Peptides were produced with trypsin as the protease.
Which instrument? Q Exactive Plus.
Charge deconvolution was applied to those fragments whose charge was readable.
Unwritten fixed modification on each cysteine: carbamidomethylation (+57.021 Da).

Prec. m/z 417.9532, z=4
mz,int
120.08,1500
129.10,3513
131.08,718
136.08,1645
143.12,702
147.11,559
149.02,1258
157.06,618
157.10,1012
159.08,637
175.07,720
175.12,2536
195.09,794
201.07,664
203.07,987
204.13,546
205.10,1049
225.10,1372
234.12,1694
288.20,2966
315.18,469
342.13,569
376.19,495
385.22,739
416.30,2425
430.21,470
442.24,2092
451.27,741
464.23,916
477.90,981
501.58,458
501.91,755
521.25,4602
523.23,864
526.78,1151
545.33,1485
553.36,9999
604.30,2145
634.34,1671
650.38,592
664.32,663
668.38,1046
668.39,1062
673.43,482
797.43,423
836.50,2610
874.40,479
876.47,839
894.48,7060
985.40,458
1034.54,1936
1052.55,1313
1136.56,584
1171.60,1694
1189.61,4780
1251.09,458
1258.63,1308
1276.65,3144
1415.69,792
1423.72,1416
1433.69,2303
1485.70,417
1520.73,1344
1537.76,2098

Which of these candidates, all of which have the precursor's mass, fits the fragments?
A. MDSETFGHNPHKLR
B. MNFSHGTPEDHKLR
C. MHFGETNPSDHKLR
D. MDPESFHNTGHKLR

MNFSHGTPEDHKLR, labeled B.

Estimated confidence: 99%
Fragment annotation: 120.08 [Imm-F], 131.08 [GT-CO internal], 159.08 [GT internal], 175.12 [y1], 195.09 [HG internal], 225.10 [SH internal], 288.20 [y2], 342.13 [PED internal], 416.30 [y3], 526.78 [y9++], 553.36 [y4], 650.38 [y5-H2O], 668.38 [y5], 797.43 [y6], 876.47 [y7-H2O], 894.48 [y7], 1034.54 [y9-H2O], 1052.55 [y9], 1171.60 [y10-H2O], 1189.61 [y10], 1258.63 [y11-H2O], 1276.65 [y11], 1423.72 [y12], 1520.73 [y13-NH3], 1537.76 [y13]